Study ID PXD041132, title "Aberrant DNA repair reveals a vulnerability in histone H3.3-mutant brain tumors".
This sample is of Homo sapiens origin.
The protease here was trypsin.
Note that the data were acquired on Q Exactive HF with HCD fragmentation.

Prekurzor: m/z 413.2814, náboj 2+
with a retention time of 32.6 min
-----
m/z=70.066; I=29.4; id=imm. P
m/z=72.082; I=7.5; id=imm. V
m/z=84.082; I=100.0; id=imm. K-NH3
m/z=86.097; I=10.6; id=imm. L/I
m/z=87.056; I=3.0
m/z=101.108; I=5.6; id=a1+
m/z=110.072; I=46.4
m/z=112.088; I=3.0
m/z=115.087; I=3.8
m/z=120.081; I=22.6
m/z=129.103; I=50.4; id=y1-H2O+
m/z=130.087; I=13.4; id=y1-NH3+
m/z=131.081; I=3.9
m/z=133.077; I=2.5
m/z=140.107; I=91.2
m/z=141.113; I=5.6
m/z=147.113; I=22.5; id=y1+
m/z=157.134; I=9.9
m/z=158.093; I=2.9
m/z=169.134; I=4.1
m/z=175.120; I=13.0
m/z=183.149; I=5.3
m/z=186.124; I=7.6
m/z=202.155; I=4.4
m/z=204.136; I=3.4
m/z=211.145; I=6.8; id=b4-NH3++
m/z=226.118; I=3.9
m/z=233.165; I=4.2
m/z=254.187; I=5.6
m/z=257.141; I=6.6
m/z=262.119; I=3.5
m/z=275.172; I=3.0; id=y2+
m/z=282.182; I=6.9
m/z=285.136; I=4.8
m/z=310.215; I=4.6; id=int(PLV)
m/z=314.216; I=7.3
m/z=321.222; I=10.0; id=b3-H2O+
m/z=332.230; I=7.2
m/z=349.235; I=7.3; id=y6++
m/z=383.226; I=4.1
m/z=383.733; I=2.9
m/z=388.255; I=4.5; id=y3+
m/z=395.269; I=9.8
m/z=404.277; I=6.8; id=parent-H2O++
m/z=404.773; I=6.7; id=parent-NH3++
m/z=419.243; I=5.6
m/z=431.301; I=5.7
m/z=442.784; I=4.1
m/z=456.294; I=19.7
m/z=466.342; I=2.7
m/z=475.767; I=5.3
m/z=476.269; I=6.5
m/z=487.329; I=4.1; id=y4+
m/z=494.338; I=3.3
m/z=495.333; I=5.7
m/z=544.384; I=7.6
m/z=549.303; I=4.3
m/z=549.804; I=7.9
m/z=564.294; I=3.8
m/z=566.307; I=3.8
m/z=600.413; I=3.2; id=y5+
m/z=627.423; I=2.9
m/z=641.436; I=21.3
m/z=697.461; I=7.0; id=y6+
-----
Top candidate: KPLVLQK
Certainty: confident, 99%
PTMs: none | Chemical formula: C39H72N10O9 | Monoisotopic mass: 824.5484 Da | Precursor error: -0.2 ppm | Backbone bonds with an ion: 6 of 6 | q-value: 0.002 | Protein match: G2/mitotic-specific cyclin-B3 (CCNB3, Q8WWL7) | Residues: 603-609 | Species: Homo sapiens | Observed mass: 824.548 Da | Residues the ladder does not order: none